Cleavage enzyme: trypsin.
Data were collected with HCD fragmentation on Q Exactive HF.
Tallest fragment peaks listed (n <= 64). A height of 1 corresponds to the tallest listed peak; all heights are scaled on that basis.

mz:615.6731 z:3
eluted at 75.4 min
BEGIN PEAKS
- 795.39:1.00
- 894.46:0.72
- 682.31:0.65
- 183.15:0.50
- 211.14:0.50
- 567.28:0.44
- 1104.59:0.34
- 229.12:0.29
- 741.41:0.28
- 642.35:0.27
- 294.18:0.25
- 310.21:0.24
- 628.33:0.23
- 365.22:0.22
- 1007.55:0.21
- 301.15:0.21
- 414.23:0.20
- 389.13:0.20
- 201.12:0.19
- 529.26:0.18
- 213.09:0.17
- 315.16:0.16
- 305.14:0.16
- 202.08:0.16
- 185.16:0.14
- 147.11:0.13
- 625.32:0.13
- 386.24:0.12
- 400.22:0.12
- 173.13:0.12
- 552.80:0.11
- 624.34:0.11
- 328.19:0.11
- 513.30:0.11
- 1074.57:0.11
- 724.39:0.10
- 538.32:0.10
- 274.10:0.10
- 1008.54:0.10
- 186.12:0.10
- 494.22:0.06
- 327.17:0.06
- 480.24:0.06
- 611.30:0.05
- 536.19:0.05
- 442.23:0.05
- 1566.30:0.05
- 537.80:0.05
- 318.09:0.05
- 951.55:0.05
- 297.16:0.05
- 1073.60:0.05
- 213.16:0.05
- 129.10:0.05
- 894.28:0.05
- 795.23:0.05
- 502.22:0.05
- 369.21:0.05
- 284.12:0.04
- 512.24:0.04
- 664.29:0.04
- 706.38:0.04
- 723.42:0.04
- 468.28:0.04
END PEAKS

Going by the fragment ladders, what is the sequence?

Neutral precursor mass: 1843.997 Da, from m/z 615.6731 at charge 3+.

With water plus a proton (19.018) as the starting point, the y ladder from the C-terminus reads:
y1 147.11: +128.09 = K
y2 294.18: +147.07 = F
y3 365.22: +71.04 = A
y4 480.24: +115.02 = D
y5 567.28: +87.04 = S
y6 682.31: +115.03 = D
y7 795.39: +113.08 = L/I
y8 894.46: +99.07 = V
y9 1007.55: +113.09 = L/I
y10 1104.59: +97.04 = P
End of the y ladder to MH+: 740.41 = an open gap

Series: b; read from: N-terminus; start: a proton (1.007):
b2 201.12: +200.11 = a gap that could be L/I + S, or T + V
b3 315.16: +114.04 = N
b4 414.23: +99.07 = V
b5 513.30: +99.07 = V
b6 642.35: +129.05 = E
b7 741.41: +99.06 = V
b9 951.55: +210.14 = a gap that could be L/I + P

Reading, N- to C-terminus: (200.11 Da)NVVEVPLVLDSDAFK (unresolved stretches are given as masses). Each L may be isoleucine.

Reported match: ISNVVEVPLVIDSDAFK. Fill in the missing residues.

200.11: IS, 200.116 by calculation
Calculated mass 1843.993 Da; observed 1843.997 Da.

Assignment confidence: 0.99
Fragment assignments: 147.11 [y1] | 294.18 [y2] | 365.22 [y3] | 480.24 [y4] | 567.28 [y5] | 682.31 [y6] | 795.39 [y7] | 894.46 [y8] | 1007.55 [y9] | 1104.59 [y10] | 552.80 [y10++] | 201.12 [b2] | 315.16 [b3] | 414.23 [b4] | 513.30 [b5] | 642.35 [b6] | 741.41 [b7] | 951.55 [b9] | 129.10 [y1-H2O] | 664.29 [y6-H2O] | 297.16 [b3-H2O] | 624.34 [b6-H2O] | 625.32 [b6-NH3] | 723.42 [b7-H2O] | 724.39 [b7-NH3] | 173.13 [a2] | 386.24 [a4] | 183.15 [int. PL-CO] | 185.16 [int. LV-CO] | 202.08 [int. SN] | 211.14 [int. PL] | 213.16 [int. LV] | 229.12 [int. VE] | 274.10 [int. SDA] | 301.15 [int. SNV] | 310.21 [int. VPL] | 318.09 [int. DSD] | 328.19 [int. VVE] | 389.13 [int. DSDA] | 400.22 [int. SNVV] | 442.23 [int. NVVE]